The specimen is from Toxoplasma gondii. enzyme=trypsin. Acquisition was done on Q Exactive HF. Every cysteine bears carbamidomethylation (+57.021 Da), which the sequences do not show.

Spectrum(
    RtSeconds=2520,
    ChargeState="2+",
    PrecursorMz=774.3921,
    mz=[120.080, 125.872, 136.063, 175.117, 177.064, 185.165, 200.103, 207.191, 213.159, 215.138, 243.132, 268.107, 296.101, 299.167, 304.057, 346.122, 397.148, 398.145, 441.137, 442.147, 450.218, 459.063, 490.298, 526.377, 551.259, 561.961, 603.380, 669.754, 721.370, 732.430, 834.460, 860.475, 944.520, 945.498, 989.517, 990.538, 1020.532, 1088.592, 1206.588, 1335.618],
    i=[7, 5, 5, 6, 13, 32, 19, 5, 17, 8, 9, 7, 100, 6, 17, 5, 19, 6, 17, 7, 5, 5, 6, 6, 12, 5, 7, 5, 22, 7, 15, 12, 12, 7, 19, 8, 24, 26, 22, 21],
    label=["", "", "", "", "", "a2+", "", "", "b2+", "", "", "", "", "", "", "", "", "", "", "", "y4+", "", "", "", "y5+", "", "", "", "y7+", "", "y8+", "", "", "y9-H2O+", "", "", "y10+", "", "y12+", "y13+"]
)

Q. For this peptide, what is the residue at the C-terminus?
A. K = lysine.

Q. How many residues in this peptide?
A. Number of residues: 15.

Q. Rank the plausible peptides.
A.
#1 VLEGEGELGLTSSEK | confident, 99%

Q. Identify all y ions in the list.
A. y4, y5, y7, y8, y10, y12 and y13.

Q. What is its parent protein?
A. cysteine--tRNA ligase (TGME49_299810, S8EQ47), residues 416 to 430.